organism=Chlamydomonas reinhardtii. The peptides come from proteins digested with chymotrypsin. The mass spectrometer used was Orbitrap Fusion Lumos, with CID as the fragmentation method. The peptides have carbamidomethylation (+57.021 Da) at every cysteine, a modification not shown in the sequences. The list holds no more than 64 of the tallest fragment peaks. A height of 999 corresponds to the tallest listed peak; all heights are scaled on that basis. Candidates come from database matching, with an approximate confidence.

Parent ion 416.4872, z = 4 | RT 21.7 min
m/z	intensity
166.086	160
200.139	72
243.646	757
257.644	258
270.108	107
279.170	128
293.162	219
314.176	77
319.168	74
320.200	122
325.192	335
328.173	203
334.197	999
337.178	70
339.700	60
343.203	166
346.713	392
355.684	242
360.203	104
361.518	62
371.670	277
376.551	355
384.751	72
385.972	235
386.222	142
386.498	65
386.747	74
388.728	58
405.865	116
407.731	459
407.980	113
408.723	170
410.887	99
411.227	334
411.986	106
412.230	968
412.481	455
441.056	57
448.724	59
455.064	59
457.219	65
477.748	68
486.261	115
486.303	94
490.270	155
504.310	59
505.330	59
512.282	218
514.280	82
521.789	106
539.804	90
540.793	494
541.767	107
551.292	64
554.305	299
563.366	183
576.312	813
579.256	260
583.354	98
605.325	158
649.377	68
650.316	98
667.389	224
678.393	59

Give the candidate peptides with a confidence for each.
- KAAADKVTGETRRIF (99%)

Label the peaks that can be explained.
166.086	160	y1
200.139	72	b2
243.646	757	none
257.644	258	none
270.108	107	none
279.170	128	y2
293.162	219	none
314.176	77	none
319.168	74	none
320.200	122	none
325.192	335	none
328.173	203	none
334.197	999	none
337.178	70	none
339.700	60	none
343.203	166	none
346.713	392	y5++
355.684	242	none
360.203	104	y9+++
361.518	62	none
371.670	277	none
376.551	355	none
384.751	72	none
385.972	235	none
386.222	142	none
386.498	65	none
386.747	74	none
388.728	58	none
405.865	116	none
407.731	459	none
407.980	113	none
408.723	170	none
410.887	99	none
411.227	334	none
411.986	106	parent-H2O++++
412.230	968	parent-NH3++++
412.481	455	parent-NH3++++ 13C
441.056	57	none
448.724	59	none
455.064	59	none
457.219	65	none
477.748	68	b10-NH3++
486.261	115	b10++
486.303	94	none
490.270	155	y8++
504.310	59	none
505.330	59	none
512.282	218	y14+++
514.280	82	none
521.789	106	none
539.804	90	y9++
540.793	494	none
541.767	107	none
551.292	64	none
554.305	299	none
563.366	183	none
576.312	813	none
579.256	260	none
583.354	98	none
605.325	158	none
649.377	68	none
650.316	98	none
667.389	224	none
678.393	59	none

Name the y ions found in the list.
y1, y2, y5, y8, y9 and y14.

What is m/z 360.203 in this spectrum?
The m/z 360.203 peak is y9+++, meaning the last 9 residues (VTGETRRIF), charge 3+.

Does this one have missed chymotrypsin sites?
Missed sites: 0.